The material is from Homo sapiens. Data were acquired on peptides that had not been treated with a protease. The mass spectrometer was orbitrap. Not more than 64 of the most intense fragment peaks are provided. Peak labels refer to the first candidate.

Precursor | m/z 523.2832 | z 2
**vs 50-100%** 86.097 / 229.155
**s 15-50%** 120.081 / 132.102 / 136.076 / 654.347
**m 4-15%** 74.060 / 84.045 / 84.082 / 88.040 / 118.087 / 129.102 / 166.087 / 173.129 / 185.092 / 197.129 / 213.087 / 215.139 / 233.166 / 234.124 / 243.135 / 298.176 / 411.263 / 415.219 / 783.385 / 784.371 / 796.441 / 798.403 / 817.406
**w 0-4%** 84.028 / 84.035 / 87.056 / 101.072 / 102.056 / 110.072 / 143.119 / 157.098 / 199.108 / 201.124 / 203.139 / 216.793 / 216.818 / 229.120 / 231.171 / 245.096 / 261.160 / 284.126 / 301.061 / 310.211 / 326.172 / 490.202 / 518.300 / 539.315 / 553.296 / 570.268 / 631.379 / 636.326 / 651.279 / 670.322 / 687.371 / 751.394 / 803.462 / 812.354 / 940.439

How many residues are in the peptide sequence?
Its length is 9 residues.

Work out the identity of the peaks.
immonium L/I: 86.097
y2: 229.155
immonium Y: 136.076
y1: 132.102
b6: 654.347
a1: 74.060
immonium D: 88.040
internal PV: 197.129
b3: 298.176
immonium Q-NH3: 84.045
b4: 411.263
b7: 817.406
internal PVIQD: 553.296
immonium Q: 101.072
b5: 539.315
internal PVI: 310.211
b2: 199.108
b6-H2O: 636.326

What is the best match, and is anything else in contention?
TPVIQDYPL (confidence 0.99)

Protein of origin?
Interferon alpha/beta receptor 1 (IFNAR1, P17181), residues 359 to 367.

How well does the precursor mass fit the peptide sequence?
We calculate m/z 523.2819, so the error is +2.6 ppm.